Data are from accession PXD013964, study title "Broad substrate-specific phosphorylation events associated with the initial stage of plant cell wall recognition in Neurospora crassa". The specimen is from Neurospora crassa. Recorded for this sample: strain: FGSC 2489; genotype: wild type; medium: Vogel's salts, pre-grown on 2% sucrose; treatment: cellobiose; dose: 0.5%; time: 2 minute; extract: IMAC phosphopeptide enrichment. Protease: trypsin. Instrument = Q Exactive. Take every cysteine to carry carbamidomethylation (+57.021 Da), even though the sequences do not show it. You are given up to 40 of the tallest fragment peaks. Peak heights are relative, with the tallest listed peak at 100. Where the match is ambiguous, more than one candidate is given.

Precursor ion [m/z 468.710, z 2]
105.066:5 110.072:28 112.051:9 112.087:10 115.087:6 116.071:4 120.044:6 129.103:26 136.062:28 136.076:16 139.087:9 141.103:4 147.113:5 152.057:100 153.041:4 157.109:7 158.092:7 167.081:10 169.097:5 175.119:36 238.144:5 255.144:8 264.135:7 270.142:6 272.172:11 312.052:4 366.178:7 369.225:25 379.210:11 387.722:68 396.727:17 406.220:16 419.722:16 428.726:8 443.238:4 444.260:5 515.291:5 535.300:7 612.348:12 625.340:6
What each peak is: 175.119 (y1), 272.172 (y2), 369.225 (y3), 157.109 (y1-H2O), 158.092 (y1-NH3), 255.144 (y2-NH3), 535.300 (y5-H3PO4), 419.722 (precursor-H3PO4++), 112.087 (imm(R-NH3))
Putative IDs: {"RM(+15.99)PS(+79.97)PPR": 0.99}
Share of listed intensity explained: 22%
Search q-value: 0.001
Order not shown by the fragments: R1-S4